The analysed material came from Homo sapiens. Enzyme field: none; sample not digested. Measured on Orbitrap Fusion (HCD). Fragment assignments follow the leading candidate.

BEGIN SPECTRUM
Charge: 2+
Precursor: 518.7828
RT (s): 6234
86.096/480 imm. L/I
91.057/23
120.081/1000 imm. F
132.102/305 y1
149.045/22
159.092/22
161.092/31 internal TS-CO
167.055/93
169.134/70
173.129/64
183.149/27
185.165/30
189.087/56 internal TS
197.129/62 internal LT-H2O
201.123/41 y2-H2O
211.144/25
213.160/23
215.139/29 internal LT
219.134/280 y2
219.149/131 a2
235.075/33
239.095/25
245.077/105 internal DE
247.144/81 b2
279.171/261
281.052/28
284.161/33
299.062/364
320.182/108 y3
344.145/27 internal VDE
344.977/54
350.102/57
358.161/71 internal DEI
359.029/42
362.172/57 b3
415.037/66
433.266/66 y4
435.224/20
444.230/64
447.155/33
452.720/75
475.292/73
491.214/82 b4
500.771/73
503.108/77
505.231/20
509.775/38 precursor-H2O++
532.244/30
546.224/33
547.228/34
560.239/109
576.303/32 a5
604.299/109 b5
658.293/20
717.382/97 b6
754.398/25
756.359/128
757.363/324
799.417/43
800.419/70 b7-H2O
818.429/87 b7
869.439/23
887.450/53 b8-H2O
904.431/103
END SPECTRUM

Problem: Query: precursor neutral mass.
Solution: 1035.551 Da, where the mass equals 2 times (m/z − 1.00728).

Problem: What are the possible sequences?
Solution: FVDEILTSL
How sure: 99%
Another precursor seems to contribute: SM[Oxidation]DPLPVFL, charge 2, m/z 517.77; its peaks: b2 at 235.075; y2 at 279.171; b3 at 350.102; b4 at 447.155; y4 at 475.292; b5 at 560.239; b7 at 756.359